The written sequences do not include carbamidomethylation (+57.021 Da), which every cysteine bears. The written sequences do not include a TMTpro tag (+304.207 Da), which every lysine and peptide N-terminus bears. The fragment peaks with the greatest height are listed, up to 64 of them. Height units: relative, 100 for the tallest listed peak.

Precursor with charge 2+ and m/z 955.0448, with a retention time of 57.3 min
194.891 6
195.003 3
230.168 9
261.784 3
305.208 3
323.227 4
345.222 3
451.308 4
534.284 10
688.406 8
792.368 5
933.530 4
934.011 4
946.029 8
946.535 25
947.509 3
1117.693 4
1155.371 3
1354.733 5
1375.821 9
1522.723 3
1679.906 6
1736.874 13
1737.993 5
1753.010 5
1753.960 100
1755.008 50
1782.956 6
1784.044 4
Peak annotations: 345.222 y3; 1375.821 y9; 534.284 b2; 792.368 b4; 946.535 parent-NH3^2
Peptide: NDEELNKLLGR - 90%
Modifications: only the fixed ones; Share of listed intensity explained: 16%; Precursor neutral mass: 1908.075 Da; Order not fixed by the main ion series: N1-D2, L5-L8, L9-R11

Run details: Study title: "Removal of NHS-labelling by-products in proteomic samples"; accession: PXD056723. The study covers Homo sapiens and Bos taurus. Experimental condition: strain: Expi293; material: cell line tryptic peptides; treatment: Tris quench. Protein cleavage by trypsin. The measurements used Orbitrap Ascend as the mass spectrometer and HCD for fragmentation.